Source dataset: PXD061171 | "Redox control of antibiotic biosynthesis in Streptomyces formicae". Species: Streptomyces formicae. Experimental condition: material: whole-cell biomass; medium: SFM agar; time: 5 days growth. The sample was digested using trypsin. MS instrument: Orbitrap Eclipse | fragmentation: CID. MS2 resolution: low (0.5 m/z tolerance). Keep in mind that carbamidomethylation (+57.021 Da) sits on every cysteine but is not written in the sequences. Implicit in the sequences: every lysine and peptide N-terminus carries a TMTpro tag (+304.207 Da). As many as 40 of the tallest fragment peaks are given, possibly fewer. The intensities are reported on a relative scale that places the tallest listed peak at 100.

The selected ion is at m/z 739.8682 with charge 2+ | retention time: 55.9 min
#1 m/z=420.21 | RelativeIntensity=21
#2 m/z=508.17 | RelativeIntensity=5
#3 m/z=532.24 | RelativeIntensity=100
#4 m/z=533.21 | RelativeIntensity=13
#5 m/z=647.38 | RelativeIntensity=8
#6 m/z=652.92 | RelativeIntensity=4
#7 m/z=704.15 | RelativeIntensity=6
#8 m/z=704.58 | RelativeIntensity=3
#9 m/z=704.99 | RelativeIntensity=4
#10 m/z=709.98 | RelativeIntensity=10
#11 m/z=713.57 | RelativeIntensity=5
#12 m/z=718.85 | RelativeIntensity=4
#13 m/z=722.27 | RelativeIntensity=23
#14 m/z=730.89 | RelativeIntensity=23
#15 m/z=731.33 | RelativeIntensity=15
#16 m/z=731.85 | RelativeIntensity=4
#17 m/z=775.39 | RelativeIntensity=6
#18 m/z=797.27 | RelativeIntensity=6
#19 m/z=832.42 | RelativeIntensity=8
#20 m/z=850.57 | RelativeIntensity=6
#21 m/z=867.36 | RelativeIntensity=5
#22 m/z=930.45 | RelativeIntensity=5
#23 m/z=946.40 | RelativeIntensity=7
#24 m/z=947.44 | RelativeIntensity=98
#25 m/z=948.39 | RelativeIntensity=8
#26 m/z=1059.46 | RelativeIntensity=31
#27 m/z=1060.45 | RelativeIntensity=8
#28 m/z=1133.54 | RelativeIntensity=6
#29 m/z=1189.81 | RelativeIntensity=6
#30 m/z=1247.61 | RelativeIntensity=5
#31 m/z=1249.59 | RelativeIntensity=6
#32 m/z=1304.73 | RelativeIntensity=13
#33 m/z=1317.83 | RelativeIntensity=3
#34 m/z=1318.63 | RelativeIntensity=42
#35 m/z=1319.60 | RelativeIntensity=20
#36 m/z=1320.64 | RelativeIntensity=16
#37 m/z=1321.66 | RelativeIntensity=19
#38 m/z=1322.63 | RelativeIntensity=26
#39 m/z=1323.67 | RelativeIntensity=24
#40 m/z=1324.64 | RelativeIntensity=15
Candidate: DLNGAGDWGGGR [0.99]
PTMs: only the fixed ones
Formula: C56[13C]7H96N18[15N]2O21
Error: -1.1 ppm
Share of listed intensity explained: 53%
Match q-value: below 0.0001
Taxon: Streptomyces formicae
Residues the ladder does not order: G4-A5, G6-D7
Explained peaks: b1 at 420.21; y5 at 532.24; b3 at 647.38; y7 at 704.15; prec-H2O++ at 730.89; b7-NH3 at 930.45; y10 at 946.40; b7 at 947.44; b7 iso1 at 948.39; y11 at 1059.46; y11 iso1 at 1060.45; b8 at 1133.54; b10 at 1247.61; b11 at 1304.73